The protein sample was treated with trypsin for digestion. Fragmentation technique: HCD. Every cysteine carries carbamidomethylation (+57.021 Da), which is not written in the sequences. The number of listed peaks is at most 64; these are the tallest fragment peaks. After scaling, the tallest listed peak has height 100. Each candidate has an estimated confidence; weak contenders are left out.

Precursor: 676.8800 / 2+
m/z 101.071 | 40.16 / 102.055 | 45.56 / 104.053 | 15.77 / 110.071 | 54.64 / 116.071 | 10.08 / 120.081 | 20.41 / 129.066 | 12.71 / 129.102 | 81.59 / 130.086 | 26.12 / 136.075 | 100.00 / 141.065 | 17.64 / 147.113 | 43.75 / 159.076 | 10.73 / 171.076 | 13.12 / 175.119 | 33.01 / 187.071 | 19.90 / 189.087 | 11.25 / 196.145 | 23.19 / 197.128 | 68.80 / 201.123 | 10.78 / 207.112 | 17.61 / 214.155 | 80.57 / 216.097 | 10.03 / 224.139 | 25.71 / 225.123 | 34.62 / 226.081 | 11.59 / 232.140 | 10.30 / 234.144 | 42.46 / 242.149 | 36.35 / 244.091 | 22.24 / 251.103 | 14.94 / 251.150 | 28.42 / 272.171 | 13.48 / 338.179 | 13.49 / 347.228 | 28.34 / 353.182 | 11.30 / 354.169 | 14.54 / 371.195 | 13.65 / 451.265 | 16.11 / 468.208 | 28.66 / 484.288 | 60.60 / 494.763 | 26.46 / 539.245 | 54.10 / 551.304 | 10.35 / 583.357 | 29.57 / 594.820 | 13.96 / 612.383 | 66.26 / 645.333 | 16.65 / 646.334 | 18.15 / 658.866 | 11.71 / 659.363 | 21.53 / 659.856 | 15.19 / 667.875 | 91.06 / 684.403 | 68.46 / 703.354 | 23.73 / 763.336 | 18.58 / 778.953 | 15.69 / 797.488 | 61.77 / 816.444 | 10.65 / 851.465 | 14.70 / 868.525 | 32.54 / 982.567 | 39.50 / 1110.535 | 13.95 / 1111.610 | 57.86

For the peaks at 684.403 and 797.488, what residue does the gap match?
The gap comes to 113.085. The residue that fits is leucine or isoleucine (L/I), residue mass 113.084.

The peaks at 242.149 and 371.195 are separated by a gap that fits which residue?
The step is 129.046; glutamate (E) has residue mass 129.043 and matches it.

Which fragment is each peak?
| m/z | ion |
|---|---|
| 147.113 | y1 +K |
| 234.144 | y2 +S |
| 347.228 | y3 +L |
| 484.288 | y4 +H |
| 583.357 | y5 +V |
| 684.403 | y6 +T |
| 797.488 | y7 +L |
| 868.525 | y8 +A |
| 982.567 | y9 +N |
| 1111.610 | y10 +E |
| 242.149 | b2 +QL |
| 371.195 | b3 +E |
| 129.102 | y1-H2O |
| 130.086 | y1-NH3 |
| 224.139 | b2-H2O |
| 225.123 | b2-NH3 |
| 353.182 | b3-H2O |
| 354.169 | b3-NH3 |
| 468.208 | b4-NH3 |
| 539.245 | b5-NH3 |
| 851.465 | b8-H2O |
| 494.763 | b9-H2O++ |
| 551.304 | b10-H2O++ |
| 594.820 | b11-H2O++ |
| 101.071 | a1 |
| 214.155 | a2 |
| 667.875 | p-H2O++ |
| 201.123 | int(TV) |
| 216.097 | int(EN-CO) |
| 226.081 | int(EN-H2O) |
| 244.091 | int(EN) |
| 251.150 | int(HL) |
| 338.179 | int(TVH) |
| 451.265 | int(LTVH) |
| 102.055 | immonium E |
| 110.071 | immonium H |

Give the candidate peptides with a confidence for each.
QLENALTVHLSK
Estimated probability: 99%

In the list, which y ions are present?
y1, y2, y3, y4, y5, y6, y7, y8, y9 and y10.